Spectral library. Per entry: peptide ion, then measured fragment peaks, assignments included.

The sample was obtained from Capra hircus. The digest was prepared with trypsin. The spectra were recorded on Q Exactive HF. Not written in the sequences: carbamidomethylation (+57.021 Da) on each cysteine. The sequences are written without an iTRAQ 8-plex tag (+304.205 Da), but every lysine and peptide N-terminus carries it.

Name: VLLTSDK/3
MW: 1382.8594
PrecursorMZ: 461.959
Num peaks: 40
110.072 2
129.102 3
139.086 4
141.092 9
143.081 3
143.104 3
145.101 9
147.109 14
149.117 4
152.107 3
153.108 14
157.061 5
159.104 5
161.092 6 internal TS-CO
163.111 3
171.077 6 internal TS-H2O
189.087 4 internal TS
199.181 3
201.182 13
203.066 3 internal SD
203.184 13
205.190 7
219.192 11
221.194 11
223.200 3
304.225 5
305.208 19 tag ion
376.283 13 a1
403.283 4
404.277 100 b1
417.269 3
451.314 25 y1
489.367 7 a2
514.320 3
516.358 2
517.361 54 b2
566.340 14 y2
630.446 9 b3
653.373 11 y3
754.420 6 y4
Reliability: almost certain